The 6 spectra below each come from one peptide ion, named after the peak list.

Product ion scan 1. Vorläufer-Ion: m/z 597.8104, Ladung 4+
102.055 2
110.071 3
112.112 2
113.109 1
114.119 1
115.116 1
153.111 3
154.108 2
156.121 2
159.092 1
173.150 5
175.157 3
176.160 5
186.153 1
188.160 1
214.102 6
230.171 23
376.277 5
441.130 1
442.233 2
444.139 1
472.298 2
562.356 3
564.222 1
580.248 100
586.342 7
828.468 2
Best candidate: (tmt)-IENLELMSQHGC(cam)NAWK(tmt), 90%
Bonds covered: 5 of 15
Fragment assignments: 102.055: immonium E | 110.071: immonium H | 159.092: immonium W | 230.171: tag ion | 376.277: y1 | 472.298: b2 | 562.356: y2 | 586.342: b3 | 828.468: b5

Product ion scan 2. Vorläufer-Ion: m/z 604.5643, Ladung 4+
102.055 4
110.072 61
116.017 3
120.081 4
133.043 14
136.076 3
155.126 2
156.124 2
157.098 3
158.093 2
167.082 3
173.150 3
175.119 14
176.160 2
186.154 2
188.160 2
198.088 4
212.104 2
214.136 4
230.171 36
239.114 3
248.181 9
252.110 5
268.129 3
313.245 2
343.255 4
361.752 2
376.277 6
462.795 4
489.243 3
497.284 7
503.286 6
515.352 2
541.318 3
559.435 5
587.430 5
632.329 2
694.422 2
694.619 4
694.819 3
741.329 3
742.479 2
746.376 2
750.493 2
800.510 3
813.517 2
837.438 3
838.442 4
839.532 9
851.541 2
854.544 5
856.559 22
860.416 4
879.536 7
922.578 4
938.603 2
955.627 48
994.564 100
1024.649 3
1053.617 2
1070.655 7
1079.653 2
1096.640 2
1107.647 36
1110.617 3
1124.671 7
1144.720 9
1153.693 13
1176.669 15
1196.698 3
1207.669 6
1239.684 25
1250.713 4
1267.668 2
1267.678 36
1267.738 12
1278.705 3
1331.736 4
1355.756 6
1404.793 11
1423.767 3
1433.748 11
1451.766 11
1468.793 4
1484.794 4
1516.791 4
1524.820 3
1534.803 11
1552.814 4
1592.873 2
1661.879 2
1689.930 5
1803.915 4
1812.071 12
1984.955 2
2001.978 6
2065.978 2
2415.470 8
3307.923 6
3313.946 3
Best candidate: (tmt)-LC(cam)ENNAEFNK(tmt)NC(cam)SK(tmt), 90%
Bonds covered: 8 of 13
Fragment assignments: 102.055: immonium E | 120.081: immonium F | 133.043: immonium C(cam) | 230.171: tag ion | 343.255: b1 | 376.277: y1 | 503.286: b2 | 632.329: b3 | 746.376: b4 | 860.416: b5 | 1355.756: y7 | 1484.794: y8

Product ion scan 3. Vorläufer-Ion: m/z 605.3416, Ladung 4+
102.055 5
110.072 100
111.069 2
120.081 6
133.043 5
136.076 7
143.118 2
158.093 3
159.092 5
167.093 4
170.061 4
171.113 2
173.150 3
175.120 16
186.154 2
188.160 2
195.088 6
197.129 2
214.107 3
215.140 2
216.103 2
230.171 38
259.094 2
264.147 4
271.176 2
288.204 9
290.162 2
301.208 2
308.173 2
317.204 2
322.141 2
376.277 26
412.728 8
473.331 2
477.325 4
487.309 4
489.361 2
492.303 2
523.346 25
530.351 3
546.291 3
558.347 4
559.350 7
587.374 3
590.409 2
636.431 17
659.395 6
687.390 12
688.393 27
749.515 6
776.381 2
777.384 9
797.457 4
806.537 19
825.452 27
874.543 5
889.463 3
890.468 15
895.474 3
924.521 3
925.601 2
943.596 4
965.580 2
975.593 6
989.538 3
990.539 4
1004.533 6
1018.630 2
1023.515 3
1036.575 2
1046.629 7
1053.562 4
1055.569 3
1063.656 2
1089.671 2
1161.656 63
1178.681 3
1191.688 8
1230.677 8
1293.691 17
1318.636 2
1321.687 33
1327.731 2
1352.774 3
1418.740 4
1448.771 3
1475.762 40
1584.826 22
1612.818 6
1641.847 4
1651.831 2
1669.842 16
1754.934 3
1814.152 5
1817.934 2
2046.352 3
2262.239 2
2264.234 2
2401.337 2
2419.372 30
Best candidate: (tmt)-ASK(tmt)ETADC(cam)PGHGLLFK(tmt), 99%
Bonds covered: 13 of 15
Fragment assignments: 102.055: immonium E | 110.072: immonium H | 120.081: immonium F | 133.043: immonium C(cam) | 143.118: internal GL-CO | 167.093: internal GH-CO | 171.113: internal GL | 195.088: internal GH | 230.171: tag ion | 301.208: b1 | 308.173: internal HGL | 376.277: y1 | 487.309: internal K(tmt)E | 492.303: y7-NH3^2+ | 523.346: y2 | 636.431: y3 | 659.395: internal K(tmt)ETA | 749.515: y4 | 806.537: y5 | 874.543: b4 | 943.596: y6 | 975.593: b5 | 1018.630: a6 | 1046.629: b6 | 1161.656: b7 | 1293.691: a8 | 1321.687: b8 | 1418.740: b9 | 1475.762: b10 | 1584.826: a11 | 1612.818: b11 | 1641.847: a12 | 1651.831: b12-H2O | 1669.842: b12

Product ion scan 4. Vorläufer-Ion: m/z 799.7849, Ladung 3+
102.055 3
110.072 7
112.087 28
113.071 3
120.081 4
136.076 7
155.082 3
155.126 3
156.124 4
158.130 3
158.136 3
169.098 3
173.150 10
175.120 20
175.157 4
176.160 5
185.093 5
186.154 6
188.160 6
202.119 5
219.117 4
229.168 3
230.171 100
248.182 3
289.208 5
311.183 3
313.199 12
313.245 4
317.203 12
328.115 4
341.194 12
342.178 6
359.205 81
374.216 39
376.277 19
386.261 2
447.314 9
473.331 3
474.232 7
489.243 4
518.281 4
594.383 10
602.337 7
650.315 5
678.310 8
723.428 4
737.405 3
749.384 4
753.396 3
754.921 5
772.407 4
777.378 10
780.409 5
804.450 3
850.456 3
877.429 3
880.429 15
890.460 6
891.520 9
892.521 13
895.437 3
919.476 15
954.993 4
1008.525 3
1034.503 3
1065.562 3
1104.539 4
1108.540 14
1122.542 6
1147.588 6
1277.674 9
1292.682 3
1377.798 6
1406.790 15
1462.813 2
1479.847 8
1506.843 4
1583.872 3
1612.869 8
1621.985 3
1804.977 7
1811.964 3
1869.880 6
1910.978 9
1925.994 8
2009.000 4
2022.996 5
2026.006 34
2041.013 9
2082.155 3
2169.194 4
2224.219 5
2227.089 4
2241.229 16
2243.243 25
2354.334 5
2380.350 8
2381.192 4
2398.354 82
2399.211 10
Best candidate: (tmt)-SSNC(cam)VLTGK(tmt)TPAEFAK(tmt), 90%
Bonds covered: 10 of 15
Fragment assignments: 102.055: immonium E | 120.081: immonium F | 230.171: tag ion | 289.208: a1 | 317.203: b1 | 376.277: y1 | 447.314: y2 | 518.281: b3 | 594.383: y3 | 650.315: a4 | 678.310: b4 | 723.428: y4 | 749.384: a5 | 777.378: b5 | 890.460: b6 | 891.520: y6 | 1506.843: b10

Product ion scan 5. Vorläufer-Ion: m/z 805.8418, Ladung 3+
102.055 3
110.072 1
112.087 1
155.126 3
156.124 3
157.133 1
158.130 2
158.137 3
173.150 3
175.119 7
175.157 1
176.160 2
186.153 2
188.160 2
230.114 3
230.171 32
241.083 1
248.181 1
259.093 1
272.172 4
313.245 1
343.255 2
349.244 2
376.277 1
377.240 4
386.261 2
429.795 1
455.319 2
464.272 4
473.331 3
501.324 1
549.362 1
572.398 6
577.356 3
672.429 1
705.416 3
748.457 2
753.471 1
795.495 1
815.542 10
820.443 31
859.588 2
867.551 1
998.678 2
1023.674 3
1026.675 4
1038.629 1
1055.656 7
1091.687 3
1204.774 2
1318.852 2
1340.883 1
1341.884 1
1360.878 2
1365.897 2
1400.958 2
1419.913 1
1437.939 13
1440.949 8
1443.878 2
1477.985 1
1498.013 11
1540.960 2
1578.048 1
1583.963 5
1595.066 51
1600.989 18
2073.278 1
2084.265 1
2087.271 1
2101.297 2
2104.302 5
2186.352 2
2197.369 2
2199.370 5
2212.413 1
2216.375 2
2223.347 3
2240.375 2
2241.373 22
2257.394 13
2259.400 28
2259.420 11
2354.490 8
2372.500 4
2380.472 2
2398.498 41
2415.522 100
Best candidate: (tmt)-LK(tmt)DLYIRPNIAQK(tmt)R, 90%
Bonds covered: 6 of 13
Fragment assignments: 112.087: immonium R-NH3 | 175.119: y1 | 230.171: tag ion | 343.255: b1 | 672.429: b7-NH3^2+ | 815.542: b3 | 1038.629: y7-NH3 | 1055.656: y7 | 1091.687: b5 | 1204.774: b6 | 1360.878: b7 | 1583.963: y11-NH3 | 1600.989: y11 | 2073.278: y13 | 2415.522: precursor

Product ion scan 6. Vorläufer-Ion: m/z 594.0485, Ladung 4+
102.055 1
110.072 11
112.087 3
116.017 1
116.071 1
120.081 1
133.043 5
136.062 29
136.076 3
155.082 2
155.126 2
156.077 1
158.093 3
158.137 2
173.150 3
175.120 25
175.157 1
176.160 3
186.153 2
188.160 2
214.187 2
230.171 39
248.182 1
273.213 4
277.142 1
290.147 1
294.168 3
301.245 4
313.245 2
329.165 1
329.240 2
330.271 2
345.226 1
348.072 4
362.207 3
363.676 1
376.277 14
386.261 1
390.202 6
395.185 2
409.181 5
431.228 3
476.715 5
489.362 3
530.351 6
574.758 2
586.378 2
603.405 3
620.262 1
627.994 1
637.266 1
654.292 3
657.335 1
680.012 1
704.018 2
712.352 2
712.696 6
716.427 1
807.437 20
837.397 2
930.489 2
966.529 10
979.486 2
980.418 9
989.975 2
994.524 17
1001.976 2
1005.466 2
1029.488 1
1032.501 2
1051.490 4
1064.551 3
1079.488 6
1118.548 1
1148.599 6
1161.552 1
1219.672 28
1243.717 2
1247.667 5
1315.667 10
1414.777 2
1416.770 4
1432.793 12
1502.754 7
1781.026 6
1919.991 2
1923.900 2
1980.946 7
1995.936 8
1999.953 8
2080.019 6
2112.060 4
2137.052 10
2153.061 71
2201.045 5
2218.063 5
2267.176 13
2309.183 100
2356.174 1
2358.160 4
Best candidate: (tmt)-C(cam)SC(cam)K(tmt)PGVM(ox)GDK(tmt)C(cam)DR, 90%
Bonds covered: 9 of 13
Fragment assignments: 112.087: immonium R-NH3 | 133.043: immonium C(cam) | 158.093: y1-NH3 | 175.120: y1 | 230.171: tag ion | 290.147: y2 | 362.207: a1 | 390.202: b1 | 637.266: b3 | 807.437: y4 | 966.529: a4 | 979.486: y6 | 994.524: b4 | 1148.599: b6 | 1219.672: a7 | 1247.667: b7 | 1315.667: y10-CH4SO | 1502.754: b10-CH4SO | 1919.991: y13-CH4SO

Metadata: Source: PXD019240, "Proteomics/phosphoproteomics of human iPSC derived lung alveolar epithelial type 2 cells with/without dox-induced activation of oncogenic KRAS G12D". Biological source: Homo sapiens. Peptides were produced with trypsin as the protease. Data were collected on Q Exactive HF-X. Fragment peaks have been charge-reduced to 1+ wherever their charge could be determined.